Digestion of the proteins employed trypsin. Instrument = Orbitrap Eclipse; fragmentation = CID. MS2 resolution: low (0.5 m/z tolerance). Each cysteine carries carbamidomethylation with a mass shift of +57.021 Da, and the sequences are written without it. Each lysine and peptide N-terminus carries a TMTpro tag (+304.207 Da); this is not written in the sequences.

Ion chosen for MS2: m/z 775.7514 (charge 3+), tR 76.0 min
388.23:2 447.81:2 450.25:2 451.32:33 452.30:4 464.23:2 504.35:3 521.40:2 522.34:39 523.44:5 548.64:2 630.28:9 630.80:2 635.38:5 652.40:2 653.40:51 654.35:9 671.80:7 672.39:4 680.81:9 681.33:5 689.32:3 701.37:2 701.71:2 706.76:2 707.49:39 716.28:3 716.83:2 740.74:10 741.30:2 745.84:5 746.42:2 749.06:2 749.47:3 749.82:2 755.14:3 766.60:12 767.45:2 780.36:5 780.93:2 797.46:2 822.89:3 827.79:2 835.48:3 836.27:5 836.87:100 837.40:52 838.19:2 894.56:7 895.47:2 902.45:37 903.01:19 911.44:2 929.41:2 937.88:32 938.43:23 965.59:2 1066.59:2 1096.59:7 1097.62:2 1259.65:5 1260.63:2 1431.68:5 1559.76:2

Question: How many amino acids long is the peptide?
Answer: Residues: 16.

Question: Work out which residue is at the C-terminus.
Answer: Lysine (K)

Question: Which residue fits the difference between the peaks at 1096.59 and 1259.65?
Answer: They sit 163.06 apart, and that matches tyrosine (Y) (residue mass 163.06).

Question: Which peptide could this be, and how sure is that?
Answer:
1. YTLDGGGQYTAQIMAK, 0.99

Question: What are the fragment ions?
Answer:
- y1, 451.32
- y2, 522.34
- y3, 653.40
- y4, 766.60
- y5, 894.56
- y6, 965.59
- y7, 1066.59
- y13^2, 822.89
- b4, 797.46
- b6, 911.44
- b8, 1096.59
- b9, 1259.65
- b9^2, 630.28
- b10^2, 680.81
- b11, 1431.68
- b11^2, 716.28
- b12, 1559.76
- b12^2, 780.36
- b13^2, 836.87
- b14^2, 902.45
- b15^2, 937.88
- y2-H2O, 504.35
- y3-H2O, 635.38
- y4-NH3, 749.47
- b10-H2O^2, 671.80
- b11-H2O^2, 707.49
- y1 iso1, 452.30
- y2 iso1, 523.44
- y3 iso1, 654.35
- y4 iso1, 767.45
- y5 iso1, 895.47
- b8 iso1, 1097.62
- b9 iso1, 1260.63

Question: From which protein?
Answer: Tellurium resistance protein TerD (KY5_1896c, A0A291Q650), residues 144 to 159 (shared; other genes: 1).

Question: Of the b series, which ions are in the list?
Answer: b4, b6, b8, b9, b10, b11, b12, b13, b14 and b15.